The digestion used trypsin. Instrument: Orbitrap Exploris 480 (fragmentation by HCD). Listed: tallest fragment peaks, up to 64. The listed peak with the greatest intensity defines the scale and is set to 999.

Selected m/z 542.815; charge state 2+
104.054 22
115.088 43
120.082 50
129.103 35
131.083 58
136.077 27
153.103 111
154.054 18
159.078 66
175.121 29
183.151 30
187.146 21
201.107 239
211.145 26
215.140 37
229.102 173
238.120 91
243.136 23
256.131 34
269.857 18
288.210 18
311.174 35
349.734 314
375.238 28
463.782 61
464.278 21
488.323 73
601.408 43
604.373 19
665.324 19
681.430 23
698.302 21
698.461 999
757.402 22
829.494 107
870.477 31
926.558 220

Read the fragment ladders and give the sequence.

Precursor m/z 542.815, charge 2+, neutral mass 1083.615 Da.

y series, reading in from the C-terminus, initial value water plus a proton (19.018):
y1 175.121: +156.103 = R
y3 375.238: +200.117 = a mass that would fit L/I + S, or T + V
y4 488.323: +113.085 = L/I
y5 601.408: +113.085 = L/I
y6 698.461: +97.053 = P
y8 926.558: +228.097 = a mass that would fit D + L/I, or E + V, or M + P, or N + N
From the final y ion to the whole peptide (MH+): 158.06 = a mass that would fit A + S, or G + T

b series, N-terminal residue first, counted from a proton (1.007):
b2 159.078: +158.071 = a mass that would fit A + S, or G + T
b3 256.131: +97.053 = P

b 256.131 plus y 698.461 differs from the neutral mass plus two protons by 131.04 = M

That gives <158.071>PMPLL<200.117>R; these steps do not settle the rest. L = Leu or Ile.

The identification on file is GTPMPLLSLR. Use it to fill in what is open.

The gap of 158.071 is GT, calculated 158.069.
The gap of 200.117 is SL, calculated 200.116.
Its calculated mass is 1083.611 Da, and the precursor gives 1083.615.

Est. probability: 99%
Peak annotations:
ion	m/z
y1	175.121
y3	375.238
y4	488.323
y5	601.408
y6	698.461
y6++	349.734
y8	926.558
y8++	463.782
b2	159.078
b3	256.131
y6-NH3	681.430
b3-H2O	238.120
a2	131.083
int(PL-CO)	183.151
int(PM-CO)	201.107
int(PL)	211.145
int(PM)	229.102
M immonium	104.054